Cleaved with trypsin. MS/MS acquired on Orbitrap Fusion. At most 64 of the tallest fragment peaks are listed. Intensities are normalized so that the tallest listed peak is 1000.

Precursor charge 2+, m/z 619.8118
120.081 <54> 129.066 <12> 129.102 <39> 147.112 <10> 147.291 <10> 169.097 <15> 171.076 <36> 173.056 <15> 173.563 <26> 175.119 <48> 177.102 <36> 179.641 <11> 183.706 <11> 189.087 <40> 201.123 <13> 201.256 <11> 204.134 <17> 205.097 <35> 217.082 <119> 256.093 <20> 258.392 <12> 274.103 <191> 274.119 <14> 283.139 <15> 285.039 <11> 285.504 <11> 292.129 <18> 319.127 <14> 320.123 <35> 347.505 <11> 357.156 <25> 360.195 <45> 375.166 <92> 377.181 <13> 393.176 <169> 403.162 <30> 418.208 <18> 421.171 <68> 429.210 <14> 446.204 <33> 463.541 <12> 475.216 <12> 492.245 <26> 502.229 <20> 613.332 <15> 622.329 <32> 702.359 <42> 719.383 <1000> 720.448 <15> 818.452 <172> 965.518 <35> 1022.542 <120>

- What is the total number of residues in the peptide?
  Length: 11 residues.

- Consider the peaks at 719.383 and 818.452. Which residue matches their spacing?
  The two peaks differ by 99.069; this matches valine (V), residue mass 99.068.

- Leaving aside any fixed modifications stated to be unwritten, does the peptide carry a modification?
  Modifications to report: none.

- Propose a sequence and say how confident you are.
  TDGFVPANYVR, confident

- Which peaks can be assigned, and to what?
  719.383 = y6 | 274.103 = b3 | 818.452 = y7 | 393.176 = a4 | 1022.542 = y9 | 217.082 = b2 | 421.171 = b4 | 120.081 = imm. F | 175.119 = y1 | 360.195 = y6^2+ | 702.359 = y6-NH3 | 189.087 = a2 | 177.102 = int GF-CO | 965.518 = y8 | 320.123 = int DGF | 205.097 = int GF | 446.204 = int PANY | 622.329 = y5 | 403.162 = b4-H2O | 502.229 = b5-H2O | 256.093 = b3-H2O | 283.139 = int PAN | 169.097 = int PA | 173.056 = int DG | 377.181 = int NYV

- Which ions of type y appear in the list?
  y1, y5, y6, y7, y8 and y9.

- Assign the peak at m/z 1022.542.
  m/z 1022.542 is identified as y9, representing the last 9 residues (GFVPANYVR), charge 1+.

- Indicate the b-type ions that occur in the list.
  b2, b3 and b4.

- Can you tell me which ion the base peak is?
  For m/z 719.383, the assignment is y6: the last 6 residues (PANYVR), charge 1+.